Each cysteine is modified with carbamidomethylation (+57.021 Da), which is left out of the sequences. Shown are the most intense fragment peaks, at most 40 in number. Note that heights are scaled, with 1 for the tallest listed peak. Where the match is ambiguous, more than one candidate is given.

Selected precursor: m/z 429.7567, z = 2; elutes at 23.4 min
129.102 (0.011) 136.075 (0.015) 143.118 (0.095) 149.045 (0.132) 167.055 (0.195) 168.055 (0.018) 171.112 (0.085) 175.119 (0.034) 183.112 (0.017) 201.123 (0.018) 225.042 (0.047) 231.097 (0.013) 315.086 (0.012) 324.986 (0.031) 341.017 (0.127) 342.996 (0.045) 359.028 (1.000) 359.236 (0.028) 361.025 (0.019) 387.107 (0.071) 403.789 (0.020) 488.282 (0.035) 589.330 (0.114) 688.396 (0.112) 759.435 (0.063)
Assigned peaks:
- 143.118: a_2
- 171.112: b_2
- 175.119: y_1
- 359.236: y_3
- 488.282: y_4
- 589.330: y_5
- 688.396: y_6
- 759.435: y_7
Putative peptide: VAVTELAR [0.99]
Formula: C37H67N11O12
Cleavages seen: 6 of 7
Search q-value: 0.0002
Order not shown by the fragments: L6-A7

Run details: Digestion of the proteins employed trypsin. Spectra were acquired by HCD fragmentation; the instrument was Q Exactive.